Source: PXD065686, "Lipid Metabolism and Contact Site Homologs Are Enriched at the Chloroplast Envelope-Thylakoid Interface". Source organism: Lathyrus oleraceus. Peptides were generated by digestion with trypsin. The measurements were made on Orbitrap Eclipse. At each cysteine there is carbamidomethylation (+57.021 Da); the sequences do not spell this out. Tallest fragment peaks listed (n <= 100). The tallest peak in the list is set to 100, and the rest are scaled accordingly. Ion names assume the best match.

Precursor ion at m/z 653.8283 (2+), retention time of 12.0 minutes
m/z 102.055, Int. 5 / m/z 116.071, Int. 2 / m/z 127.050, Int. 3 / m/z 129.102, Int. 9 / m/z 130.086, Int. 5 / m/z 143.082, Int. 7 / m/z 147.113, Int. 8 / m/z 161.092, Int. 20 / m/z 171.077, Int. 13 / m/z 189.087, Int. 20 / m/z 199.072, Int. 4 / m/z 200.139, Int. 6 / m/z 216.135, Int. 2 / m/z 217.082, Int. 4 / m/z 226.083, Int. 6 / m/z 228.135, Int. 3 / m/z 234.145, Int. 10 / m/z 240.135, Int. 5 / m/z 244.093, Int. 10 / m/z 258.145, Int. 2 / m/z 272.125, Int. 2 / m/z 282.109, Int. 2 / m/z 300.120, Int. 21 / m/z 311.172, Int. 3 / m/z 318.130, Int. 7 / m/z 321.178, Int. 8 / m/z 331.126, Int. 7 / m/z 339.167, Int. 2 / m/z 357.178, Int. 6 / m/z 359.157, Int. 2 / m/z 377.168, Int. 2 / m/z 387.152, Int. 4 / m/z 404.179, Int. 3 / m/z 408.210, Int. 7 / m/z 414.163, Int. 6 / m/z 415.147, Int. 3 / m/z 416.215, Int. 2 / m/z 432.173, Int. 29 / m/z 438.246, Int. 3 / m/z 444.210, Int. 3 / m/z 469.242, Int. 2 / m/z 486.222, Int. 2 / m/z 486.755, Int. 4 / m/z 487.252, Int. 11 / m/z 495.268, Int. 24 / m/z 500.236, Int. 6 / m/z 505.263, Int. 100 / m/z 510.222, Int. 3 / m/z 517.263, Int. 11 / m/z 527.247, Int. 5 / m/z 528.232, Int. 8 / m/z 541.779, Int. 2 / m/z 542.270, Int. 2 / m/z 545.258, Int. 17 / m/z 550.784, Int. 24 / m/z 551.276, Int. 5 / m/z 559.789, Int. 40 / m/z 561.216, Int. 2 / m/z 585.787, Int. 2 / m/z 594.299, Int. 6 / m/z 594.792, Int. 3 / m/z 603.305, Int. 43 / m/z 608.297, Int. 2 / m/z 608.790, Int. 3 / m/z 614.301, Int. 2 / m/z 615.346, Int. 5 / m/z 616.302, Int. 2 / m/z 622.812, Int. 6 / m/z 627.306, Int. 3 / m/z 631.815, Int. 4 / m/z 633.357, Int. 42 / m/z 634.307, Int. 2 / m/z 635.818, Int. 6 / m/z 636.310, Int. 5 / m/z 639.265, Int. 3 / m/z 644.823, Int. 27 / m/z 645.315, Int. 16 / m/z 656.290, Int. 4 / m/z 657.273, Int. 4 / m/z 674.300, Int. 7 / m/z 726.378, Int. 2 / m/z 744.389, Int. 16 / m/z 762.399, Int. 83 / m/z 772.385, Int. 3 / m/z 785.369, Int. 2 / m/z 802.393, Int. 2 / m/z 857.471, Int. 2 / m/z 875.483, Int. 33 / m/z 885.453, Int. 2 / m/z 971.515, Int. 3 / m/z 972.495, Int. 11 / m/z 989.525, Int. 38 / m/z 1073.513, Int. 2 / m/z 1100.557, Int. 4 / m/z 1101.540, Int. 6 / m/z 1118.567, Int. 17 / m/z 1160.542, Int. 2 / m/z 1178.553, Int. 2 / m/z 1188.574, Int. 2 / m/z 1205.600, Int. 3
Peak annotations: 147.113 y1 +K, 234.145 y2 +S, 321.178 y3 +S, 408.210 y4 +S, 505.263 y5 +P, 633.357 y6 +K, 762.399 y7 +E, 875.483 y8 +I, 438.246 y8^2+, 989.525 y9 +N, 495.268 y9^2+, 1118.567 y10 +E, 559.789 y10^2+, 1205.600 y11 +S, 603.305 y11^2+, 189.087 b2 +TS, 318.130 b3 +E, 432.173 b4 +N, 545.258 b5 +I, 674.300 b6 +E, 802.393 b7 +K, 1073.513 b10 +PSS, 1160.542 b11 +S, 129.102 y1-18, 130.086 y1-17, 216.135 y2-18, 487.252 y5-18, 615.346 y6-18, 744.389 y7-18, 857.471 y8-18, 971.515 y9-18, 972.495 y9-17, 486.755 y9-17^2+, 1100.557 y10-18, 1101.540 y10-17, 550.784 y10-18^2+, 551.276 y10-17^2+, 1188.574 y11-17, 594.299 y11-18^2+, 594.792 y11-17^2+, 171.077 b2-18, 300.120 b3-18, 414.163 b4-18, 415.147 b4-17, 527.247 b5-18, 528.232 b5-17, 656.290 b6-18, 657.273 b6-17, 785.369 b7-17, 161.092 a2, 404.179 a4, 517.263 a5, 644.823 precursor-18^2+, 645.315 precursor-17^2+, 199.072 int SE-18, 200.139 int NI-28, 217.082 int SE, 226.083 int EN-18, 228.135 int NI, 240.135 int EK-18, 244.093 int EN, 258.145 int EK, 272.125 int PSS, 331.126 int SEN, 339.167 int ENI-18, 357.178 int ENI, 359.157 int PSSS, 444.210 int SENI, 486.222 int ENIE, 102.055 Imm-E
Candidate: TSENIEKPSSSK (0.99)
Mods: none | Formula: C53H91N15O23 | Calculated mass: 1305.6412 Da | Intensity explained: 91% | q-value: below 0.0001 | Source protein: Protein RETICULATA-RELATED 1, chloroplastic (KIW84_056920, A0A9D5ALS9) | Protein positions: 466-477 | Protein's organism: Pisum sativum | Stretches of unproven order: none